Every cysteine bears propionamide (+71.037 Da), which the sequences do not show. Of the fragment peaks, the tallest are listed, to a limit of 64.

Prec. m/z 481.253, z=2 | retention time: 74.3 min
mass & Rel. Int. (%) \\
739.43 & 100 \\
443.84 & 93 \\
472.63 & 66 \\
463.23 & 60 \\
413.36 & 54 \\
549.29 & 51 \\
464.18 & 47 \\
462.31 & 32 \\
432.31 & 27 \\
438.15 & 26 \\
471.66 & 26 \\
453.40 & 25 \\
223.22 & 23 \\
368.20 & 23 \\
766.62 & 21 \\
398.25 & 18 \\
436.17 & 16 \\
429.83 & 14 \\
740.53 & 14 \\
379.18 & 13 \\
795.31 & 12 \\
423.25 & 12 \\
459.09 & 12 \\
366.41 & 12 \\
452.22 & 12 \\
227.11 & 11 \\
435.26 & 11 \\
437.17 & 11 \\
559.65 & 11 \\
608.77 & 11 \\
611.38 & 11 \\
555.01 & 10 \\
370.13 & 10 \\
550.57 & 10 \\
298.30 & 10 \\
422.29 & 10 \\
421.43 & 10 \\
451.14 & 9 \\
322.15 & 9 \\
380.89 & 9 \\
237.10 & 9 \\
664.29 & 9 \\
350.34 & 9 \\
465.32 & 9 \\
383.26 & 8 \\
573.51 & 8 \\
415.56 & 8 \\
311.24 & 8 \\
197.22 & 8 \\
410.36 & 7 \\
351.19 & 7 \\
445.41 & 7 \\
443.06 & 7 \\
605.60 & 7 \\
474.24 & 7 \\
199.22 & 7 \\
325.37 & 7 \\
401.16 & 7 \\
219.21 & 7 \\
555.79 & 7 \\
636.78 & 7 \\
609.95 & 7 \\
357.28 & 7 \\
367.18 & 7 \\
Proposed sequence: LLADPTGAFG
Probability correct: 99%
Molecular formula: C44H68N10O14
Calculated mass: 960.4916 Da
Intensity explained: 33%
Protein: Peroxiredoxin-5, mitochondrial (PRDX5, P30044)
Organism: Homo sapiens
Neutral mass: 960.491 Da
What each peak is: 199.22 = a2; 223.22 = y2; 227.11 = b2; 298.30 = b3; 351.19 = y4; 413.36 = b4; 452.22 = y5; 472.63 = prec-18^2; 549.29 = y6; 611.38 = b6; 664.29 = y7; 739.43 = b8; 740.53 = b8+i

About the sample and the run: Sample origin: Homo sapiens. Recorded for this sample: material: neurons. Digest: trypsin. MS/MS on LTQ Orbitrap Velos, fragmentation by CID. Fragment m/z values are accurate only to about 0.5.